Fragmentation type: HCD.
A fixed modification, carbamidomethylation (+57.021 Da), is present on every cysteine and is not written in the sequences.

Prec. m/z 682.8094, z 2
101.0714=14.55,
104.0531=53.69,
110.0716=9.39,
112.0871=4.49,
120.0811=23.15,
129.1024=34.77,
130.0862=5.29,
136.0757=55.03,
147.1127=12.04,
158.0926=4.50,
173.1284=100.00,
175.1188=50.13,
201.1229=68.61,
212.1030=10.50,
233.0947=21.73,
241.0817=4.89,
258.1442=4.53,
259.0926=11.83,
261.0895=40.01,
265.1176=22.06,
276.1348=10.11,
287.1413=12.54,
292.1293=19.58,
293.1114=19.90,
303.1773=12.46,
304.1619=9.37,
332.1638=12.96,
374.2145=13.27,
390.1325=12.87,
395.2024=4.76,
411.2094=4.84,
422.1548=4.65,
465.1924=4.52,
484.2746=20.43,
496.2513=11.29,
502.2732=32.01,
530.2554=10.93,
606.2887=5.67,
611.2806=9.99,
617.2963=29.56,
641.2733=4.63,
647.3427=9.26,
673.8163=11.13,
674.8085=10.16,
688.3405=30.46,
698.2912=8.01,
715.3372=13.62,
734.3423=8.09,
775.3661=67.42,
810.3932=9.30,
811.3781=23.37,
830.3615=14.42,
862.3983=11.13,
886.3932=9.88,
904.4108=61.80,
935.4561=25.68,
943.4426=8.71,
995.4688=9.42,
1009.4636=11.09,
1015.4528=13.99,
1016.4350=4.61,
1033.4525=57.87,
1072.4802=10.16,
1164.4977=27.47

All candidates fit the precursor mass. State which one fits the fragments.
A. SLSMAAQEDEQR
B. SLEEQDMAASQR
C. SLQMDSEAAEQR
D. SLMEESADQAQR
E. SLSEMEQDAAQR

Answer: D (SLMEESADQAQR). Matching b and y ions: 4 for A, 5 for B, 4 for C, 12 for D and 6 for E.

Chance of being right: 99%
Annotated peaks: 101.0714 -> Imm-Q, 104.0531 -> Imm-M, 112.0871 -> Imm-R-NH3, 158.0926 -> y1-NH3, 173.1284 -> a2, 175.1188 -> y1, 201.1229 -> b2, 233.0947 -> ME-CO internal, 241.0817 -> EE-H2O internal, 259.0926 -> EE internal, 261.0895 -> ME internal, 303.1773 -> y2, 332.1638 -> b3, 374.2145 -> y3, 390.1325 -> MEE internal, 502.2732 -> y4, 617.2963 -> y5, 688.3405 -> y6, 775.3661 -> y7, 886.3932 -> y8-H2O, 904.4108 -> y8, 1016.4350 -> y9-NH3, 1033.4525 -> y9, 1164.4977 -> y10